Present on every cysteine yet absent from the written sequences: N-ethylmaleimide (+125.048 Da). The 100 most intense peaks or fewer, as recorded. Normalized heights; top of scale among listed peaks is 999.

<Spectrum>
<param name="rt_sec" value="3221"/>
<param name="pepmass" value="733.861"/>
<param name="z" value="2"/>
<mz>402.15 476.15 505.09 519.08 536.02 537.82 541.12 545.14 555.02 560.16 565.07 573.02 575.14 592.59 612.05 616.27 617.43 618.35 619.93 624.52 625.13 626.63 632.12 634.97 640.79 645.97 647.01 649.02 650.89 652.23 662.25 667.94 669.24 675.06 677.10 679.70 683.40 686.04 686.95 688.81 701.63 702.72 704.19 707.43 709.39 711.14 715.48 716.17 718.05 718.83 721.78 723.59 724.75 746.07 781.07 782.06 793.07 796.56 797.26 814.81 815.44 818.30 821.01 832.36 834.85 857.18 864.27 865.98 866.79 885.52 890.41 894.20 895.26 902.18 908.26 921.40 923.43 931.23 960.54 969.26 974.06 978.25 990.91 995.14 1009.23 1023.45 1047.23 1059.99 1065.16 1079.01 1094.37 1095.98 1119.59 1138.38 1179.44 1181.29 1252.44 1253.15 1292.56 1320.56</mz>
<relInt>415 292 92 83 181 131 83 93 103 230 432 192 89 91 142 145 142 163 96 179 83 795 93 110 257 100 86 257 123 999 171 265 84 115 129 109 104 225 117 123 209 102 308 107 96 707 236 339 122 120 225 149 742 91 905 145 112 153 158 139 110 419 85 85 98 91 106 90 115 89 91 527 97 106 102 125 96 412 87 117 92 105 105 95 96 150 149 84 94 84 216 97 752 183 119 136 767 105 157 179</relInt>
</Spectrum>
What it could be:
- TINDELESYNLR	0.99
Elemental formula: C62H99N17O24
Explained intensity: 37%
Cleavages seen: 9 of 11
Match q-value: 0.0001
Observed mass: 1465.707 Da
Order not shown by the fragments: T1-I2, L11-R12
Peak labels: 652.23 (y5) | 781.07 (y6) | 626.63 (y10++) | 1252.44 (y10) | 724.75 (p-H2O++) | 894.20 (y7) | 565.07 (y4) | 402.15 (y3) | 686.04 (b6) | 573.02 (b5) | 1138.38 (y9) | 1023.45 (y8) | 1047.23 (b9-H2O) | 782.06 (y6 iso1) | 1179.44 (b10) | 686.95 (b6 iso1) | 902.18 (b8) | 555.02 (b5-H2O) | 895.26 (y7 iso1) | 1065.16 (b9) | 545.14 (a5)

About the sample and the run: The protease here was trypsin. Mass spectrometer Orbitrap Fusion Lumos, fragmentation CID. Low-resolution MS/MS; allow 0.5 m/z on fragment masses.